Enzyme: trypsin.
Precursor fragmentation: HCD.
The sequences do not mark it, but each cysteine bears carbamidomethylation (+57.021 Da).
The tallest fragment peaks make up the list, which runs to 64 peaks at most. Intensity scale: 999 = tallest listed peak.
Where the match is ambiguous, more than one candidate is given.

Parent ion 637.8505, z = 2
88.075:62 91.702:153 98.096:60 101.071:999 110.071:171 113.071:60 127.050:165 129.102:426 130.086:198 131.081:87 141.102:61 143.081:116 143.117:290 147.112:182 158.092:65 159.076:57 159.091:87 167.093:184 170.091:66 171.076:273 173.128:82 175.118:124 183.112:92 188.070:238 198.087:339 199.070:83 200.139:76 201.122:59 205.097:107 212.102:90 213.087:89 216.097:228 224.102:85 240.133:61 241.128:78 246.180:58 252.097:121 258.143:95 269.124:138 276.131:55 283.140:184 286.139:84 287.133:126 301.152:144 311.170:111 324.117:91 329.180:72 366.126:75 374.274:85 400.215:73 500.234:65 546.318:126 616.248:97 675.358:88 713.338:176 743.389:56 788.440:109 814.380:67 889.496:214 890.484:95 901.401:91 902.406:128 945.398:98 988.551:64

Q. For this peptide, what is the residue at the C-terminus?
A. Lysine, written K.

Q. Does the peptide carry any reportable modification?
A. No modifications to list.

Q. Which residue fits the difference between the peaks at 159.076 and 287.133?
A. The spacing comes out at 128.057. That corresponds to glutamine (Q), residue mass 128.059.

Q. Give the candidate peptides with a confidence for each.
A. ASQVTLEGDKVK (prob. 0.99)

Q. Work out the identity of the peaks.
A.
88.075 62 ?
91.702 153 ?
98.096 60 ?
101.071 999 imm(Q)
110.071 171 ?
113.071 60 ?
127.050 165 ?
129.102 426 y1-18
130.086 198 y1-17
131.081 87 a2
141.102 61 ?
143.081 116 ?
143.117 290 ?
147.112 182 y1
158.092 65 ?
159.076 57 b2
159.091 87 ?
167.093 184 ?
170.091 66 ?
171.076 273 ?
173.128 82 ?
175.118 124 ?
183.112 92 ?
188.070 238 ?
198.087 339 ?
199.070 83 ?
200.139 76 ?
201.122 59 ?
205.097 107 ?
212.102 90 ?
213.087 89 ?
216.097 228 ?
224.102 85 ?
240.133 61 ?
241.128 78 ?
246.180 58 y2
252.097 121 ?
258.143 95 ?
269.124 138 b3-18
276.131 55 ?
283.140 184 ?
286.139 84 ?
287.133 126 b3
301.152 144 ?
311.170 111 ?
324.117 91 ?
329.180 72 y6-18(2+)
366.126 75 ?
374.274 85 y3
400.215 73 ?
500.234 65 ?
546.318 126 y5
616.248 97 ?
675.358 88 y6
713.338 176 ?
743.389 56 ?
788.440 109 y7
814.380 67 ?
889.496 214 y8
890.484 95 ?
901.401 91 ?
902.406 128 ?
945.398 98 ?
988.551 64 y9

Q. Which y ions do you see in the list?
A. y1, y2, y3, y5, y6, y7, y8 and y9.

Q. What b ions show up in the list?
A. b2 and b3.

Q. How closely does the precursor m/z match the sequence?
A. From the calculated m/z, 637.8512, an error of -1.0 ppm follows.

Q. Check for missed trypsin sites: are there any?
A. Yes: after K10 (1 in all).